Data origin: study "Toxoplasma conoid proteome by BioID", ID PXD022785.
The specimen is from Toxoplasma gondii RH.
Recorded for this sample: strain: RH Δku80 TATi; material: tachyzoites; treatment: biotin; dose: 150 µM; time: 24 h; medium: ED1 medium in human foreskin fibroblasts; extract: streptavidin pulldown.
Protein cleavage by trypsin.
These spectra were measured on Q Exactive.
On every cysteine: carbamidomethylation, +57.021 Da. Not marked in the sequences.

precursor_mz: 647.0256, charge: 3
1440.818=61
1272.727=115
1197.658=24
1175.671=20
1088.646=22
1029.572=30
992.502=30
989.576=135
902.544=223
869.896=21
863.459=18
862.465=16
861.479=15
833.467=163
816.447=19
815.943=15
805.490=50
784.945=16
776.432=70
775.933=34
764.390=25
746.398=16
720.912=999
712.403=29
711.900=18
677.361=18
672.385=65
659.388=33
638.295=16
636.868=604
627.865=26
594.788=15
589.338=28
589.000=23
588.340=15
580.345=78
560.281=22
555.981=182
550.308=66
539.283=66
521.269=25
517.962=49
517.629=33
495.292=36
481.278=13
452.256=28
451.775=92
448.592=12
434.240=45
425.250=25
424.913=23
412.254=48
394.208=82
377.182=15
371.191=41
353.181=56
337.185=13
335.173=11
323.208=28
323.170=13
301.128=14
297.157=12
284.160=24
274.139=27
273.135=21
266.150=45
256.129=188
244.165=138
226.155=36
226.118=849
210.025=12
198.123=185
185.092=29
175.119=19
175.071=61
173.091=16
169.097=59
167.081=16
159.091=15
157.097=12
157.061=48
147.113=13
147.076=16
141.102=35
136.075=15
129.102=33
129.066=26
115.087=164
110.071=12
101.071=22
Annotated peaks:
- Q immonium, 101.071
- y1-H2O, 129.102
- int. PA-CO, 141.102
- a2, 147.076
- y1, 147.113
- b2-H2O, 157.061
- int. PS-CO, 157.097
- int. PS-H2O, 167.081
- int. PA, 169.097
- b2, 175.071
- int. PS, 185.092
- int. PQ-CO, 198.123
- int. PQ, 226.118
- y2-H2O, 226.155
- y2, 244.165
- b3-H2O, 256.129
- int. PAP, 266.150
- b3, 274.139
- int. SVP, 284.160
- int. QPA, 297.157
- int. PQP, 323.170
- int. PPK, 323.208
- int. PAPA, 337.185
- b4-H2O, 353.181
- b4, 371.191
- int. PQPA, 394.208
- y4, 412.254
- int. PAPAP, 434.240
- y9²⁺, 451.775
- y10²⁺, 495.292
- int. PAPSVS, 539.283
- y17³⁺, 555.981
- y6, 580.345
- y12²⁺, 588.340
- y18³⁺, 589.000
- y18³⁺ iso1, 589.338
- y13-H2O²⁺, 627.865
- y13²⁺, 636.868
- y14²⁺, 672.385
- y15-H2O²⁺, 711.900
- y15-NH3²⁺, 712.403
- y15²⁺, 720.912
- b8, 764.390
- y16-H2O²⁺, 775.933
- y16-NH3²⁺, 776.432
- y16²⁺, 784.945
- y8, 805.490
- y17²⁺, 833.467
- y9, 902.544
- y10, 989.576
- y11, 1088.646
- y12, 1175.671
- y13, 1272.727
- y15, 1440.818
Putative peptide: SSVPQPAPSVSPPKPAPAPK
ID confidence: 0.99
Alternative assignments: nothing close
Molecular formula: C88H143N23O26 | Theoretical neutral mass: 1938.0575 Da | Share of listed intensity explained: 85% | Bond coverage: 15 of 19 | Protein match: dihydrolipoyllysine-residue succinyltransferase (BN1205_070400, B9PQP0) | Position in protein: 206-225 | Order not fixed by the main ion series: P13-K14, P15-A16, P17-A18